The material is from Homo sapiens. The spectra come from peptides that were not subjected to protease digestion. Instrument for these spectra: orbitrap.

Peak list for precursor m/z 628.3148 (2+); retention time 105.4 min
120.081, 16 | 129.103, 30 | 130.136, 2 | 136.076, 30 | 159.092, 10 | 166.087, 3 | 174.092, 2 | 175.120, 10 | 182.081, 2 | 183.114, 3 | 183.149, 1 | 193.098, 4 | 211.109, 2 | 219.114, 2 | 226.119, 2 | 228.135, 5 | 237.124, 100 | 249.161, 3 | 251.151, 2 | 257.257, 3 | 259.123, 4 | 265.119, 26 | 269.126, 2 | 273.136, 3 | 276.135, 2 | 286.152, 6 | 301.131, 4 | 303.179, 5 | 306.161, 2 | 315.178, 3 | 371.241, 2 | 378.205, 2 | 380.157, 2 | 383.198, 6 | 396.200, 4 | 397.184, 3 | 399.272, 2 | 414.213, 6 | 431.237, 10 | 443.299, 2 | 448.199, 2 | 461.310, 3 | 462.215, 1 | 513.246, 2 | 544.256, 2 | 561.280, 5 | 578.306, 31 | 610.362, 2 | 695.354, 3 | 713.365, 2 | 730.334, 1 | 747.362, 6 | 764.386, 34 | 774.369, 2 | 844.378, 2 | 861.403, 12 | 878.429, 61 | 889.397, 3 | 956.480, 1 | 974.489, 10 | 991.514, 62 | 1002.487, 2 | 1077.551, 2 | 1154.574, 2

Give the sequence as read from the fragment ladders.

The neutral mass of the precursor (m/z 628.3148, 2+) is 1254.615 Da.

y ions in order from the C-terminus, measured from water plus a proton (19.018):
y1 175.120: +156.102 = R
y2 303.179: +128.059 = Q
y3 431.237: +128.058 = Q
y4 578.306: +147.069 = F
y5 764.386: +186.080 = W
y6 878.429: +114.043 = N
y7 991.514: +113.085 = L/I
y8 1154.574: +163.060 = Y
Step from the last y ion to MH+: 101.05 = T

b series, read from the N-terminus, beginning at a proton (1.007):
b2 265.119: +264.112 = a mass that would fit T + Y
b3 378.205: +113.086 = L/I

It matches TYLNWFQQR, which is 1254.615 Da by calculation. Telling L from I takes more than these masses.

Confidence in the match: 0.99
Annotation:
| m/z | ion |
|---|---|
| 237.124 | a2 |
| 991.514 | y7 |
| 878.429 | y6 |
| 764.386 | y5 |
| 578.306 | y4 |
| 136.076 | immonium Y |
| 265.119 | b2 |
| 120.081 | immonium F |
| 861.403 | y6-NH3 |
| 175.120 | y1 |
| 974.489 | y7-NH3 |
| 431.237 | y3 |
| 159.092 | immonium W |
| 747.362 | y5-NH3 |
| 414.213 | y3-NH3 |
| 286.152 | y2-NH3 |
| 303.179 | y2 |
| 561.280 | y4-NH3 |
| 228.135 | int LN |
| 301.131 | int NW |
| 273.136 | int NW-CO |
| 276.135 | int FQ |
| 448.199 | int NWF |
| 378.205 | b3 |
| 1154.574 | y8 |
| 462.215 | int WFQ |